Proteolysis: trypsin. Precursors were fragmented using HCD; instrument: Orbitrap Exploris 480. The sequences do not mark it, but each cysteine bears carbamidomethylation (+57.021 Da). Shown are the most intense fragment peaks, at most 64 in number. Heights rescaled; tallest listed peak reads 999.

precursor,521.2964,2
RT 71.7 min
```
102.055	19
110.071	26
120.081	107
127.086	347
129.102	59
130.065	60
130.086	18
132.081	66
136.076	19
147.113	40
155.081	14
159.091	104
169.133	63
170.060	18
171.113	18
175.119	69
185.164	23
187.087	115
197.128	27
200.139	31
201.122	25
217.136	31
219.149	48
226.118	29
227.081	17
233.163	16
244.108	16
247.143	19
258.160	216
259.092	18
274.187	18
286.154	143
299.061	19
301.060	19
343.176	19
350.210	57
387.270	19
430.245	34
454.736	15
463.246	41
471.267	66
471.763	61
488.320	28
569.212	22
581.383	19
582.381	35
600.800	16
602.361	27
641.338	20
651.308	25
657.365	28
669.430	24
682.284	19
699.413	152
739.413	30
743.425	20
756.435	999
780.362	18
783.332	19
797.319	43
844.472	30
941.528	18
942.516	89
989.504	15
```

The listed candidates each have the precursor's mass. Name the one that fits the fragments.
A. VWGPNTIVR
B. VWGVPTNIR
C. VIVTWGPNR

(A)

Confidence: confident
Assigned peaks:
y7: 756.435
GP-CO internal: 127.086
a2: 258.160
y6: 699.413
b2: 286.154
imm(W): 159.091
y8: 942.516
y1: 175.119
y8++: 471.763
y6++: 350.210
y8-NH3++: 463.246
y7-NH3: 739.413
y4: 488.320
y5: 602.361
b3: 343.176
y3: 387.270
y2: 274.187
WG internal: 244.108
GP internal: 155.081